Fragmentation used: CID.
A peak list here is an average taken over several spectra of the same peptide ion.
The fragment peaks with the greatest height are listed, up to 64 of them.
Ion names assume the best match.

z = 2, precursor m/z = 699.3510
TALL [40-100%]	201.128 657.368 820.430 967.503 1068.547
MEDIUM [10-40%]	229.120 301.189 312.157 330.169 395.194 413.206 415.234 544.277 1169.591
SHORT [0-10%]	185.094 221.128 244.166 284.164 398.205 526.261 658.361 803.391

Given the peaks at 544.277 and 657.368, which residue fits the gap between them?
The residue matching the gap of 113.091 is leucine or isoleucine (L/I), residue mass 113.084.

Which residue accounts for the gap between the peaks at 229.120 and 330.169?
Between the peaks lies a gap of 101.049, matching threonine (T), for which the residue mass is 101.048.

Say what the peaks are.
y7: 820.43
y8: 967.50
y9: 1068.55
a2: 201.13
y6: 657.37
y10: 1169.59
b2: 229.12
y5: 544.28
y4: 415.23
b4-H2O: 413.21
y3: 301.19
b3-H2O: 312.16
b3: 330.17
y6 iso1: 658.36
y4-NH3: 398.21
y5-H2O: 526.26
y2: 244.17
y3-NH3: 284.16
y7-NH3: 803.39

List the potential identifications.
DLTTFYLENGPK
Chance of being right: 99%

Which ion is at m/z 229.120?
m/z 229.120 is labelled b2, which refers to the first 2 residues (DL), charge 1+.

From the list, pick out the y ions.
y2, y3, y4, y5, y6, y7, y8, y9 and y10.